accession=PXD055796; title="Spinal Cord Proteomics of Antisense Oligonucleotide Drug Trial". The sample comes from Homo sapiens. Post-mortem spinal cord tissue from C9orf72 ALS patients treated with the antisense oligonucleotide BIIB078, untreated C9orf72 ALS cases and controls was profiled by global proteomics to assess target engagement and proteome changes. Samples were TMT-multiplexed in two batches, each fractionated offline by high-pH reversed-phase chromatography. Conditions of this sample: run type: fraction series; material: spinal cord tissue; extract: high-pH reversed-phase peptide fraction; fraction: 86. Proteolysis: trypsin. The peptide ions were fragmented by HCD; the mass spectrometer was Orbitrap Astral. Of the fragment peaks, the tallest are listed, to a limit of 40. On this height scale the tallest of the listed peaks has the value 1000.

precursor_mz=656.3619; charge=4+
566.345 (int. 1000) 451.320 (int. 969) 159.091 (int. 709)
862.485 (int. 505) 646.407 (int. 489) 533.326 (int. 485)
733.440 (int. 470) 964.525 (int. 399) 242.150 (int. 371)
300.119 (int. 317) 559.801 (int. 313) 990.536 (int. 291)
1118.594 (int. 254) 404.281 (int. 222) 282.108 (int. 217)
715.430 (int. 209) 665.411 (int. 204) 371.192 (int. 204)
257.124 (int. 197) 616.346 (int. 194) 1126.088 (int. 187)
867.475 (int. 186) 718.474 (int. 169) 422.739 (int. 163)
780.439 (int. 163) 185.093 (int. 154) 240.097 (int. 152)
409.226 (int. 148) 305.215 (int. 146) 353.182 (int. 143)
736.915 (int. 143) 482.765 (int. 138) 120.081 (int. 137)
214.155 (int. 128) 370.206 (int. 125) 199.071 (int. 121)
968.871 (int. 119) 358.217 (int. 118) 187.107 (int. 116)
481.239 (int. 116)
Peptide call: (+304.21)-VELSEQQLQLWPSDVDK(+304.21)
ID confidence: 0.99
Modified residues: a TMTpro tag on the N-terminus and a TMTpro tag on K17 | Calculated mass: 2621.4198 Da | Precursor error: -0.5 ppm | Bonds covered: 13 of 16 | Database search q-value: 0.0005 | Source protein: 2',3'-cyclic-nucleotide 3'-phosphodiesterase (CNP, P09543) | Precursor neutral mass: 2621.418 Da | Stretches of unproven order: L8-W11
Assignments: 451.320 (y1); 566.345 (y2); 665.411 (y3); 780.439 (y4); 867.475 (y5); 964.525 (y6); 482.765 (y6++); 404.281 (b1); 533.326 (b2); 646.407 (b3); 733.440 (b4); 862.485 (b5); 990.536 (b6); 1118.594 (b7); 715.430 (b4-H2O); 185.093 (internal-PS); 214.155 (internal-QL-CO); 242.150 (internal-QL); 257.124 (internal-QQ); 282.108 (internal-PSD-H2O); 300.119 (internal-PSD); 370.206 (internal-QQL); 159.091 (Imm-W); 305.215 (intact tag)